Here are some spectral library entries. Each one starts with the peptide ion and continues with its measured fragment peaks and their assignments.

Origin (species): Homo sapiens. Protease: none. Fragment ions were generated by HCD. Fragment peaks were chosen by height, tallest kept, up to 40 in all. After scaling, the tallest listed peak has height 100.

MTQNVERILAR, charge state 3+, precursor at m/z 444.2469
120.081 8
132.102 30
133.087 7
136.076 6
155.082 6
160.079 26
173.129 66
175.119 16 y1
178.259 6
201.124 28
203.139 13
205.100 12 a2
212.103 11
233.096 7 b2
233.149 6
244.093 10
295.141 11
313.152 14
314.717 7 y5^2+
316.152 8
327.202 10
333.178 6
359.029 20
386.246 6
426.238 35
485.794 25 y8^2+
540.820 7 y9-18^2+
541.312 19 y9-17^2+
549.822 55 y9^2+
586.331 14
591.341 6 y10-18^2+
591.838 7 y10-17^2+
600.347 100 y10^2+
605.337 12
657.405 15
685.401 16
728.440 7
740.436 7 y6-17
756.446 15
953.548 7 y8-17
Probability correct: 99%

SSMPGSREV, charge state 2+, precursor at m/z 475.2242
110.072 1
129.066 1
147.077 4 a2
157.061 2 b2-18
175.072 7 b2
229.156 1
260.105 1
273.138 4
288.102 5 b3-18
313.666 1 y6-18^2+
322.672 43 y6^2+
326.209 2
388.193 3 y7^2+
398.218 2 int PGSR
479.816 1
490.261 3 y4
527.257 1 int PGSRE
545.268 5
547.284 19 y5
623.324 3
626.327 1 y6-18
627.313 3 y6-17
644.337 100 y6
775.375 7 y7
Probability correct: 99%